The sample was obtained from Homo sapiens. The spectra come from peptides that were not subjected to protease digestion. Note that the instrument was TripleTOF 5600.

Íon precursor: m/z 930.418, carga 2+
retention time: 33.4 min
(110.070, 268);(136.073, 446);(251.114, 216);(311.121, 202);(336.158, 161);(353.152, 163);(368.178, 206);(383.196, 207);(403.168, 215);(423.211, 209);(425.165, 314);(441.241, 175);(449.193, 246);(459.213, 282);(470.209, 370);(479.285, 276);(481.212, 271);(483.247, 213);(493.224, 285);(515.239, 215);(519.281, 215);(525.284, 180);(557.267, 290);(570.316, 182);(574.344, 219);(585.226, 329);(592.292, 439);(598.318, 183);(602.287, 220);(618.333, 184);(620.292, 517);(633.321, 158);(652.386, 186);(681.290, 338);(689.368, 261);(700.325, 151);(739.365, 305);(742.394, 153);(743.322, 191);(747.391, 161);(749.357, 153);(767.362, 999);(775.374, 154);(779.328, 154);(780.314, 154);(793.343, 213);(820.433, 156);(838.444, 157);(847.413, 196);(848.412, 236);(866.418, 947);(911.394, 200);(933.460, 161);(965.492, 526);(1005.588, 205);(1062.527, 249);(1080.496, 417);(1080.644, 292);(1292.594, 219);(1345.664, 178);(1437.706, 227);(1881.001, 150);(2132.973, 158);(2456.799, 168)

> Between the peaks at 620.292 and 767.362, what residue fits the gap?
The residue mass of phenylalanine (F) is 147.068, which matches the gap of 147.070.

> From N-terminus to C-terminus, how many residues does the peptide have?
It contains 15 residues.

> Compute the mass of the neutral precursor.
1858.821 Da. Working: subtract the proton mass 1.00728 from the m/z, then multiply by 2.

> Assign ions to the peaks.
y2 +YE (311.121), y6 (780.314), b5 (620.292), b6 +F (767.362), b7 +V (866.418), b8 +V (965.492), b8^2 (483.247), b9 +D (1080.496), b11 +PD (1292.594), b13^2 +QE (775.374), b5-H2O (602.287), b6-H2O (749.357), b7-H2O (848.412), b9-H2O (1062.527), a5 (592.292), a6 (739.365), internal TFS (336.158), imm H (110.070), imm Y (136.073)

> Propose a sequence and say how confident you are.
FTFSHFVVDPDQEYE
How sure: firm

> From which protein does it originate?
Interleukin-17 receptor A (IL17RA, Q96F46), residues 144 to 158.

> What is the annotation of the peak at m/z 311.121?
m/z 311.121 is y2: the last 2 residues (YE), charge 1+.